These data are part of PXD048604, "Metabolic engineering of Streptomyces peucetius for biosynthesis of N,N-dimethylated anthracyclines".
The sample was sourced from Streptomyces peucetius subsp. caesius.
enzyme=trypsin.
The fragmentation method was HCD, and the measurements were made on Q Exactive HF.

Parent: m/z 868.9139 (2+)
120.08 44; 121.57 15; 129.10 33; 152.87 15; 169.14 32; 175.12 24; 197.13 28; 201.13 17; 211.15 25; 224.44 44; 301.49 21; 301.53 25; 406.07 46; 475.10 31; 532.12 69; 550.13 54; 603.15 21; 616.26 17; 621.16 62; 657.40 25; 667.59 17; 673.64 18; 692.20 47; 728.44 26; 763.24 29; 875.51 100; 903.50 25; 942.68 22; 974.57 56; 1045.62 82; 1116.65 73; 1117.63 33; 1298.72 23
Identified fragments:
175.12,y1 +R
657.40,y7
728.44,y8 +A
875.51,y9 +F
974.57,y10 +V
1045.62,y11 +A
1116.65,y12 +A
406.07,b3 +C[Pyro-carbamidomethyl]DM[Oxidation]
550.13,b5 +SG
621.16,b6 +A
692.20,b7 +A
763.24,b8 +A
475.10,b4-H2O
532.12,b5-H2O
603.15,b6-H2O
120.08,Imm-F
First choice: C[Pyro-carbamidomethyl]DM[Oxidation]SGAAAVFAAVVAAAR
Assignment confidence: 0.75
Lower-ranked matches: another sequence or form (confidence 0.25)
Measured neutral mass: 1735.813 Da